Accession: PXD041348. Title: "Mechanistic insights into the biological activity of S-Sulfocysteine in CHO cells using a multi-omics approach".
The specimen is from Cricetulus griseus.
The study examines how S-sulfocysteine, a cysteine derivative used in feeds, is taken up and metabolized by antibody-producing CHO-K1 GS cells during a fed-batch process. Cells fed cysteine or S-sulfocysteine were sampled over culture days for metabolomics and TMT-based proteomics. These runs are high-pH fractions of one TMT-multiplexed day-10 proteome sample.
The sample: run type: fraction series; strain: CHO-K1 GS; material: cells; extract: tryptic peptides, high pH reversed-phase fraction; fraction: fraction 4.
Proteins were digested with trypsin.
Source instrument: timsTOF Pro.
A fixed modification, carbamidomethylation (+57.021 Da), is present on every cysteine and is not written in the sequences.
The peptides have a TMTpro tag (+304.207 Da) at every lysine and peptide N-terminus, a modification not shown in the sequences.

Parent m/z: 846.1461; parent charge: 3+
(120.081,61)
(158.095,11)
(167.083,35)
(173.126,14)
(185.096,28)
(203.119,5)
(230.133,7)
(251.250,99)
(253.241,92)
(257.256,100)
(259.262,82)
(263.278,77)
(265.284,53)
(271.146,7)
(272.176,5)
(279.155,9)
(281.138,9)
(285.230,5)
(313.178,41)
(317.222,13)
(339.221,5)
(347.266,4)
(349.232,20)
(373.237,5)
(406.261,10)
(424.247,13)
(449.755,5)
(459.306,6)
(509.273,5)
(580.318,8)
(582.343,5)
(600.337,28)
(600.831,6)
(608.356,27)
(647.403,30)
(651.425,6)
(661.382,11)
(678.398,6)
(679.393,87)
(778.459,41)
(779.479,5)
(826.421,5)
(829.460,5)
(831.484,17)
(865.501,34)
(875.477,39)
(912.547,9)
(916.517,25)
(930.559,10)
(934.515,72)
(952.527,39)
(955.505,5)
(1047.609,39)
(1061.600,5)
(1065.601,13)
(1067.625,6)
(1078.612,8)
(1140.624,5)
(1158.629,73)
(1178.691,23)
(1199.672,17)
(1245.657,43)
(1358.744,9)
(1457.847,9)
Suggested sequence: TTTAVSSILLSPSVFQQTVPR
Probability correct: 0.99
Mods: only the fixed ones | Precursor mass error: -2.7 ppm | Matched intensity: 43% | Backbone bonds with an ion: 13 of 20 | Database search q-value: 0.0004 | Neutral mass: 2535.416 Da
Fragment matches:
679.393 b4
1158.629 y10
934.515 b7-H2O
120.081 immonium F
1245.657 y11
778.459 b5
1047.609 b8-H2O
952.527 b7
875.477 y7
865.501 b6
600.337 y5
608.356 b3
1178.691 b9
1065.601 b8
661.382 b4-H2O
158.095 y1-NH3
406.261 b1
1358.744 y12
1457.847 b12-H2O
582.343 y5-H2O
1140.624 y10-H2O
272.176 y2